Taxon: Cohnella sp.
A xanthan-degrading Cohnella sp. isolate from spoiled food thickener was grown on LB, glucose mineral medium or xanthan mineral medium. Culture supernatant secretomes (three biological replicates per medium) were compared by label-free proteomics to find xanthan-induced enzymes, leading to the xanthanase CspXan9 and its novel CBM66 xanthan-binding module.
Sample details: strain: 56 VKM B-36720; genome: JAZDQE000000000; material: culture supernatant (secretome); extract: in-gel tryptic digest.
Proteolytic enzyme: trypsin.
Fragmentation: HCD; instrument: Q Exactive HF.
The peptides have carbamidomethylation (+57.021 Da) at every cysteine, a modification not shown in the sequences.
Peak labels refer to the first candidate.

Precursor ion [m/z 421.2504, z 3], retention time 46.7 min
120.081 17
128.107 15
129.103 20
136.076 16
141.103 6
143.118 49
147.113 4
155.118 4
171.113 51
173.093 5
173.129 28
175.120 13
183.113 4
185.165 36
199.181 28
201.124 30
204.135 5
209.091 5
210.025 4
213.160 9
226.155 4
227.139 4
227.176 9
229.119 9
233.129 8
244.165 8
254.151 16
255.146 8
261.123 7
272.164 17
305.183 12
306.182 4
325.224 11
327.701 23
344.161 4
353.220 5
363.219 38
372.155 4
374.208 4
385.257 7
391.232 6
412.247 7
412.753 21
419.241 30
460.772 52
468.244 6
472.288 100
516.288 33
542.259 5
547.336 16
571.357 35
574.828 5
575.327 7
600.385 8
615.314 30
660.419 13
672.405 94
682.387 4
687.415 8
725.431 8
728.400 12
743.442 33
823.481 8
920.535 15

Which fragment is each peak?
175.120,y1 +R
419.241,y3 +PF
547.336,y4 +K
660.419,y5 +L
823.481,y6 +Y
412.247,y6(2+)
920.535,y7 +P
460.772,y7(2+)
574.828,y9(2+) +VE
213.160,b2 +IV
516.288,y8-H2O(2+)
185.165,a2
374.208,internal PYL
120.081,imm(F)
136.076,imm(Y)
575.327,y9(2+) iso1

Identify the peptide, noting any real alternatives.
IVEPYLKPFR
P(correct): 99%

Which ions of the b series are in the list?
b2.

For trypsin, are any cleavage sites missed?
Missed cleavages: none.

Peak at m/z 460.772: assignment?
That peak, m/z 460.772, is y7(2+): the last 7 residues (PYLKPFR), charge 2+.